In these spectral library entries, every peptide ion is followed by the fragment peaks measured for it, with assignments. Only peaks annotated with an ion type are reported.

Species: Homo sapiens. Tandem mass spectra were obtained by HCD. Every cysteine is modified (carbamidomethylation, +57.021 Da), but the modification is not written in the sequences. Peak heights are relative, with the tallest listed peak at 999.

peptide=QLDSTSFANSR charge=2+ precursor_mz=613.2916
984.437,961 "y9"
869.412,662 "y8"
782.378,497 "y7"
681.331,999 "y6"
604.286,433 "p-H2O^2+"
594.299,570 "y5"
447.229,539 "y4"
376.194,214 "y3"
340.149,295 "b3-NH3"
339.166,346 "b3-H2O"
262.151,190 "y2"
242.150,175 "b2"
225.123,540 "b2-NH3"
224.139,409 "b2-H2O"
214.155,906 "a2"
175.119,645 "y1"
158.093,173 "y1-NH3"
120.081,308 "immonium F"
101.071,337 "a1"
88.040,195 "immonium D"
86.097,653 "immonium L/I"
Assignment confidence: 0.99